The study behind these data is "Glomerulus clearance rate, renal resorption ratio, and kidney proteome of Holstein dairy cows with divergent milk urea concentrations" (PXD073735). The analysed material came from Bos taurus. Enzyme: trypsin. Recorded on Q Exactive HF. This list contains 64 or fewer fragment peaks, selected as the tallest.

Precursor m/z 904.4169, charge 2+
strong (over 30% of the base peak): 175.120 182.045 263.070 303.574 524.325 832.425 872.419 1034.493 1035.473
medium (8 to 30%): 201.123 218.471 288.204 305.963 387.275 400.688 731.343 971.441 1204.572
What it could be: {"DM[+15.9949]LGGNGISDEYH[+15.9949]VIR": "30%"}
Observed mass: 1806.819 Da
Peak labels: y1 175.120 | int. IS 201.123 | b2 263.070 | y2 288.204 | y3 387.275 | y6 832.425 | p-CH4SO^2+ 872.419 | y8 1034.493